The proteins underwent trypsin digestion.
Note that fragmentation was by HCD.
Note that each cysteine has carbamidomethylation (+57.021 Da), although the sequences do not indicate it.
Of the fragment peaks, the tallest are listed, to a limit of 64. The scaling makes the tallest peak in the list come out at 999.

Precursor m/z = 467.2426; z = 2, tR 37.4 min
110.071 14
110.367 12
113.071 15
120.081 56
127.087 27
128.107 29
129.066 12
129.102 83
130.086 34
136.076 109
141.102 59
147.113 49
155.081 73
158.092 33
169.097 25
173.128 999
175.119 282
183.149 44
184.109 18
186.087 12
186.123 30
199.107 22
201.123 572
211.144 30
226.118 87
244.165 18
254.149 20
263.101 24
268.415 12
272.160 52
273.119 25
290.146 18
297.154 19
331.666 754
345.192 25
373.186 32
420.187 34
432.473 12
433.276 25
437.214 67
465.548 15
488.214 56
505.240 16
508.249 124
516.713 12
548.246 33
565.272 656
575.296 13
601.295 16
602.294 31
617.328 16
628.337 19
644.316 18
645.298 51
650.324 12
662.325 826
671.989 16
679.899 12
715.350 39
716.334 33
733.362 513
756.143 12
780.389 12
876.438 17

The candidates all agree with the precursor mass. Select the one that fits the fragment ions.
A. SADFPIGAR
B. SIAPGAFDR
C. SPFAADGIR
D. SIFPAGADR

Answer: B (SIAPGAFDR). Ion types: b and y; matched: 1 for A, 10 for B, 1 for C and 4 for D.

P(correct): 0.99
Peak assignments: 175.119 [y1] | 290.146 [y2] | 437.214 [y3] | 508.249 [y4] | 565.272 [y5] | 662.325 [y6] | 331.666 [y6^2] | 733.362 [y7] | 201.123 [b2] | 272.160 [b3] | 158.092 [y1-NH3] | 273.119 [y2-NH3] | 420.187 [y3-NH3] | 548.246 [y5-NH3] | 644.316 [y6-H2O] | 645.298 [y6-NH3] | 715.350 [y7-H2O] | 716.334 [y7-NH3] | 254.149 [b3-H2O] | 173.128 [a2] | 244.165 [a3] | 127.087 [internal PG-CO] | 129.066 [internal GA] | 141.102 [internal AP-CO] | 155.081 [internal PG] | 169.097 [internal AP] | 226.118 [internal APG] | 263.101 [internal FD] | 297.154 [internal APGA] | 373.186 [internal PGAF] | 488.214 [internal PGAFD] | 120.081 [immonium F]